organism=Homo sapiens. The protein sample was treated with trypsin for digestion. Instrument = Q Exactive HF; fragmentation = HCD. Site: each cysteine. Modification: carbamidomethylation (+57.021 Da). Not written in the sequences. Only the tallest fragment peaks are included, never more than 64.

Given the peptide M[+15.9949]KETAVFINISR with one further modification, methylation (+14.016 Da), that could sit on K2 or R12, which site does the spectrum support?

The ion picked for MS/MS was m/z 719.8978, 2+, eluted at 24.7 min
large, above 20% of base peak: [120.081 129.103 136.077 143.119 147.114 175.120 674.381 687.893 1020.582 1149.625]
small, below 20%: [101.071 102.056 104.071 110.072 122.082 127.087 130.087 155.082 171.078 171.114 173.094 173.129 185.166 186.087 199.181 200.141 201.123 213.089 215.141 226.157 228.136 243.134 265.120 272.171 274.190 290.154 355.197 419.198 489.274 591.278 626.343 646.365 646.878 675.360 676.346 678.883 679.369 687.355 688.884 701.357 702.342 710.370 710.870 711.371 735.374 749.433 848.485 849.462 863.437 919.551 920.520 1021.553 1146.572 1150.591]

M[+15.9949]K[+14.0157]ETAVFINISR, modified at K2. A modification at K2 accounts for y_1 at 175.120, y_9 at 1020.582 and y_10 at 1149.625, whereas one at R12 does not.

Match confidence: 90%
Matched peaks: 687.893 -> precursor-64^2 | 175.120 -> y_1 | 120.081 -> imm F | 1149.625 -> y_10 | 1020.582 -> y_9 | 711.371 -> precursor-17^2 | 749.433 -> y_6 | 848.485 -> y_7 | 646.365 -> y_11^2 | 919.551 -> y_8 | 290.154 -> b_2 | 419.198 -> b_3 | 591.278 -> b_5 | 102.056 -> imm E | 489.274 -> y_4 | 355.197 -> b_3-64